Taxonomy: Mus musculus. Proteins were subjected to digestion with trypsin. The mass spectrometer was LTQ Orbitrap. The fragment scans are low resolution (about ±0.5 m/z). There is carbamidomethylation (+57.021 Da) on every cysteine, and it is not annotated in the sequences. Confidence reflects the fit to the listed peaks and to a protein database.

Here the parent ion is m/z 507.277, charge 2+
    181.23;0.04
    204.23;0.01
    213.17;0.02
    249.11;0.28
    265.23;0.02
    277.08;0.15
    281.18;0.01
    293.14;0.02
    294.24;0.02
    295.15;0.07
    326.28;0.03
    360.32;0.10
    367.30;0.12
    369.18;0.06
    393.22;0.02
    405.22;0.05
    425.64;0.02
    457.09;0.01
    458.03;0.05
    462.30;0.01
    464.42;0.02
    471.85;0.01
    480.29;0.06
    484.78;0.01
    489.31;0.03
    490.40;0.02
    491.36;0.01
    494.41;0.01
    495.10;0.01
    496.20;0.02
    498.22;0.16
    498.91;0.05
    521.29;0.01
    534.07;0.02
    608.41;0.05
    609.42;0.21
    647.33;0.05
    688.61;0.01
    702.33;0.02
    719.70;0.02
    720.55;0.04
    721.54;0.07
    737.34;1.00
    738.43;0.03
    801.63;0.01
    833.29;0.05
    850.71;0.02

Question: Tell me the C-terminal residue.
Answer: R = arginine.

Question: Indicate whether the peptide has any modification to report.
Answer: Yes, the peptide carries a heavy SILAC label on R7.

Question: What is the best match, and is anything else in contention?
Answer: YIQELWR(+6.02) (very strong)

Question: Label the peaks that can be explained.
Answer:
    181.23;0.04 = y1
    204.23;0.01 = unknown
    213.17;0.02 = unknown
    249.11;0.28 = a2
    265.23;0.02 = unknown
    277.08;0.15 = b2
    281.18;0.01 = unknown
    293.14;0.02 = unknown
    294.24;0.02 = unknown
    295.15;0.07 = unknown
    326.28;0.03 = unknown
    360.32;0.10 = y5-H2O^2
    367.30;0.12 = y2
    369.18;0.06 = y5^2
    393.22;0.02 = unknown
    405.22;0.05 = b3
    425.64;0.02 = unknown
    457.09;0.01 = unknown
    458.03;0.05 = unknown
    462.30;0.01 = unknown
    464.42;0.02 = unknown
    471.85;0.01 = unknown
    480.29;0.06 = y3
    484.78;0.01 = unknown
    489.31;0.03 = unknown
    490.40;0.02 = unknown
    491.36;0.01 = unknown
    494.41;0.01 = unknown
    495.10;0.01 = unknown
    496.20;0.02 = unknown
    498.22;0.16 = parent-H2O^2
    498.91;0.05 = unknown
    521.29;0.01 = unknown
    534.07;0.02 = b4
    608.41;0.05 = unknown
    609.42;0.21 = y4
    647.33;0.05 = b5
    688.61;0.01 = unknown
    702.33;0.02 = unknown
    719.70;0.02 = unknown
    720.55;0.04 = unknown
    721.54;0.07 = unknown
    737.34;1.00 = y5
    738.43;0.03 = y5 isotope
    801.63;0.01 = unknown
    833.29;0.05 = unknown
    850.71;0.02 = unknown